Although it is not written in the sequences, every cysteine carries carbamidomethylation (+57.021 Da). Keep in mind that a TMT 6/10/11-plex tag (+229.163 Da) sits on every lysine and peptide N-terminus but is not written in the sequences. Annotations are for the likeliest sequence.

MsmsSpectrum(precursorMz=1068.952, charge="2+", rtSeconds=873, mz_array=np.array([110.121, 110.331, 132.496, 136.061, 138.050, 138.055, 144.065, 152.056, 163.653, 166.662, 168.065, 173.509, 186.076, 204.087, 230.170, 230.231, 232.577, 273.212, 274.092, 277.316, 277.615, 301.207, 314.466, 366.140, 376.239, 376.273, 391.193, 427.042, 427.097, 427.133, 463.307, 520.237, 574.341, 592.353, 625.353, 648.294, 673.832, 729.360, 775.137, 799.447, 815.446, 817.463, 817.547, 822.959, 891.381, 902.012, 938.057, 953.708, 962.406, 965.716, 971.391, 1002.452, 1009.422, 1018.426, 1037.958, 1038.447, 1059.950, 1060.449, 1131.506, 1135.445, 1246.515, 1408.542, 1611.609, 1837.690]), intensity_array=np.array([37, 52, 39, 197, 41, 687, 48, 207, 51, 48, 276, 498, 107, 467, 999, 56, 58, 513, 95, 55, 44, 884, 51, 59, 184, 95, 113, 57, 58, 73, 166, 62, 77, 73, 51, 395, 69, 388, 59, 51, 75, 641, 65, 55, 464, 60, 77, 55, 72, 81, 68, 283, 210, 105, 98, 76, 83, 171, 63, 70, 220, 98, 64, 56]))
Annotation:
m/z 230.170: intact tag
m/z 273.212: a1
m/z 301.207: b1
m/z 391.193: y3
m/z 520.237: y4
m/z 648.294: y5
m/z 729.360: b5
m/z 891.381: y7
m/z 1002.452: b8
m/z 1009.422: b16++
m/z 1059.950: p-H2O++
m/z 1060.449: p-NH3++
m/z 1131.506: b9
m/z 1135.445: y9
m/z 1246.515: b10
m/z 1408.542: y12
Proposed peptides: {"APESDTGDEDQDQERDT": "confident"}
Elemental formula: C80[13C]4H130N23[15N]O41
Monoisotopic mass: 2135.8930 Da
Cleavages seen: 9 of 16
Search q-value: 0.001
Protein match: Band 4.1-like protein 1 (EPB41L1, Q9H4G0)
Residues: 575-591
Measured neutral mass: 2135.889 Da
Cleavage: one end was not made by the enzyme
Order taken from the database: P2-D5, T6-D8, Q11-D12, R15-D16

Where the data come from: Species: Homo sapiens. Phosphoproteomic comparison of non-functioning pituitary neuroendocrine tumours grouped as non-invasive/non-recurrent, invasive and recurrent, aiming to find phosphorylation markers of recurrence after surgery. Tumour lysates were pooled per subgroup, TMT 4-plex labelled, combined, fractionated into 12 fractions and each fraction run in duplicate. Recorded for this sample: material: pituitary tumour tissue; clinical group: non-functioning pituitary tumour; extract: TiO2 phosphopeptide enrichment; tmt channels: non-invasive/non-recurrent (126), invasive (127, 129), recurrent (130); fraction: bRPLC fraction 8. Digestion of the proteins employed trypsin. These are HCD spectra acquired on LTQ Orbitrap.